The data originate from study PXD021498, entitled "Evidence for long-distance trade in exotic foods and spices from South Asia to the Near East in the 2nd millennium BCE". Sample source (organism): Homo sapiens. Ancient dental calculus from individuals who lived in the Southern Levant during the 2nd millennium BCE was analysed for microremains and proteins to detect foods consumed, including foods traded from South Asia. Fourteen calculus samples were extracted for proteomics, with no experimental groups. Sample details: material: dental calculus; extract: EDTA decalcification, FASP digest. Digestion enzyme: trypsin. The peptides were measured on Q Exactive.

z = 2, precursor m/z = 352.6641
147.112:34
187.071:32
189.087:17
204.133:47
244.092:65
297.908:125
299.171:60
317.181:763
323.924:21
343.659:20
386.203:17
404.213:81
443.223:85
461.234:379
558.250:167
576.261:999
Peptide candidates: {"GADGSP(+15.99)GK": "90%"}
PTMs: oxidation on P6
Chemical formula: C27H45N9O13
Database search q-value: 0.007
Organism: Homo sapiens
Residues whose order the peaks leave open: G1-A2
Peak labels: y1 (147.11), int. AD (187.07), y2 (204.13), b3 (244.09), y3-H2O (299.17), y3 (317.18), prec-H2O²⁺ (343.66), y4-H2O (386.20), y4 (404.21), y5-H2O (443.22), y5 (461.23), y6-H2O (558.25), y6 (576.26)